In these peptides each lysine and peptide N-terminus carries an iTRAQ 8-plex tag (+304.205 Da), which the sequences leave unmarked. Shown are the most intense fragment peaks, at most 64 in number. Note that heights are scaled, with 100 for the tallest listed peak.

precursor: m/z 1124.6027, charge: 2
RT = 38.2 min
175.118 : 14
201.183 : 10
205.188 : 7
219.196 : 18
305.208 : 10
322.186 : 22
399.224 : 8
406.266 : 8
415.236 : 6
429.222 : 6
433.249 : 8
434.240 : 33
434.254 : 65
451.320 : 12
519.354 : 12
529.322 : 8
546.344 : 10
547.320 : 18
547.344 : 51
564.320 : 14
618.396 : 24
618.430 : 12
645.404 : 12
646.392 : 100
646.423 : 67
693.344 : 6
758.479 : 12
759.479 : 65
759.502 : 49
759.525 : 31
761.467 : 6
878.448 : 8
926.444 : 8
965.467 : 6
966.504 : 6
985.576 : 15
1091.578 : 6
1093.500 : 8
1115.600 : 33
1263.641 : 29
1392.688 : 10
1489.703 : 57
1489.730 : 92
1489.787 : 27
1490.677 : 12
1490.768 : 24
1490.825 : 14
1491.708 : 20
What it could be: {"ELVLPEGIQSGQEIEFR": "99%"}
PTMs: only the fixed ones | Chemical formula: C93[13C]7H162N25[15N]O32 | Theoretical neutral mass: 2247.2054 Da | Backbone bonds with an ion: 11 of 16 | Species: Arachis hypogaea | Observed mass: 2247.191 Da | Stretches of unproven order: V3-L4, G7-Q9, G11-Q12, I14-E15
Ions assigned: 175.118 (y1) | 322.186 (y2) | 406.266 (a1) | 434.254 (b1) | 519.354 (a2) | 529.322 (b2-H2O) | 547.344 (b2) | 564.320 (y4) | 693.344 (y5) | 759.502 (b4) | 878.448 (y7) | 965.467 (y8) | 985.576 (b6) | 1115.600 (precursor-H2O²⁺) | 1263.641 (y11) | 1392.688 (y12) | 1489.730 (y13)

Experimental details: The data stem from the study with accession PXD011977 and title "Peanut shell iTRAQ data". Sample from Arachis hypogaea. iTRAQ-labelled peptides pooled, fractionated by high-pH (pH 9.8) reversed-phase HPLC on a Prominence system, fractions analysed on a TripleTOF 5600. Sample conditions: run type: fraction series; material: shell; extract: high-pH reversed-phase peptide fraction; itraq channels: mixed treatment conditions. The protein sample was treated with trypsin for digestion. Data acquired on TripleTOF 5600.